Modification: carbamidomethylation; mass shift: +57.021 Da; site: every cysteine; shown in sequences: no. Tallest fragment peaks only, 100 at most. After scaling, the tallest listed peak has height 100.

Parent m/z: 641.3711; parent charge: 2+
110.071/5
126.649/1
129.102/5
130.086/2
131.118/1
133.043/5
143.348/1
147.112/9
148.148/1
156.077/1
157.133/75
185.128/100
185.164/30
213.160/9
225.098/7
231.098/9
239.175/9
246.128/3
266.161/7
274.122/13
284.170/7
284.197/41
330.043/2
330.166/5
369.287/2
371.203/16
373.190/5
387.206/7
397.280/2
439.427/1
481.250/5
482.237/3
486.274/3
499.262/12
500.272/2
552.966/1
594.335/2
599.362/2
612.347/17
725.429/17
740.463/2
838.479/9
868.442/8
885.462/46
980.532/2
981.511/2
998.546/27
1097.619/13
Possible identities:
  AIVICLLQSHK [confident]
Formula: C57H100N16O15S
Calculated mass: 1280.7275 Da
Error: +0.1 ppm
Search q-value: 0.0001
Stretches of unproven order: A1-I2
Peak assignments: immonium H 110.071; y1-18 129.102; y1-17 130.086; immonium C(cam) 133.043; y1 147.112; a2 157.133; b2 185.128; internal-IV-28 185.164; internal-IV 213.160; internal-SH 225.098; internal-IC-28 246.128; y2-18 266.161; internal-IC 274.122; y2 284.170; b3 284.197; a4 369.287; y3 371.203; internal-VIC 373.190; internal-ICL 387.206; b4 397.280; y4-18 481.250; y4-17 482.237; internal-IVIC 486.274; y4 499.262; y5-18 594.335; y5 612.347; y6 725.429; y7-17 868.442; y7 885.462; y8-18 980.532; y8-17 981.511; y8 998.546; y9 1097.619

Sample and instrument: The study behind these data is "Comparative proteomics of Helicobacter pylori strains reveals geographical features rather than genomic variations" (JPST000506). Enzymatic digestion was performed using trypsin.